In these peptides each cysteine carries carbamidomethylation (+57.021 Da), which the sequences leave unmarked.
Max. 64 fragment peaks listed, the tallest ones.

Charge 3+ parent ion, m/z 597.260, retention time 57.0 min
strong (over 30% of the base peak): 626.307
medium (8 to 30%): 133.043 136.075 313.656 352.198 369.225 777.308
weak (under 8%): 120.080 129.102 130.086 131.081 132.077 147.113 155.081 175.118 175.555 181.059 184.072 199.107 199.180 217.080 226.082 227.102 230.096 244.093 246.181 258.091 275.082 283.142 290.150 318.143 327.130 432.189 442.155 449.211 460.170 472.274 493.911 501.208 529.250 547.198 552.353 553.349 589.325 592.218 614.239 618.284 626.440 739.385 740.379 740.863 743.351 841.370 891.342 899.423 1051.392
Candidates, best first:
1. ENTDPGYNCLPCPPR [confident]
Formula: C74H112N22O26S2; Monoisotopic mass: 1788.7560 Da; Explained intensity: 73%; Bonds covered: 10 of 14; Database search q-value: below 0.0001; Neutral mass: 1788.758 Da; Cleavage: one end was not made by the enzyme
Matched peaks: imm C(cam) 133.043; imm Y 136.075; internal-PG 155.081; y(1) 175.118; internal-TD 217.080; b(2)-H2O 226.082; internal-PC-CO 230.096; b(2) 244.093; internal-PC 258.091; internal-NC 275.082; y(5)^2 313.656; internal-PGY 318.143; b(3)-H2O 327.130; y(3)-NH3 352.198; y(3) 369.225; internal-PGYN 432.189; b(4)-H2O 442.155; b(4) 460.170; y(4) 529.250; internal-PGYNC 592.218; b(6) 614.239; y(5) 626.307; y(6) 739.385; b(7) 777.308; b(8) 891.342; y(7) 899.423; b(9) 1051.392

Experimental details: The biological source of the sample is Homo sapiens. Sample details: material: L-PRF conditioned medium; extract: conditioned medium, 3 kDa ultrafiltration. The proteins were cleaved with trypsin. Fragmentation was carried out by HCD, with LTQ Orbitrap Elite as the instrument.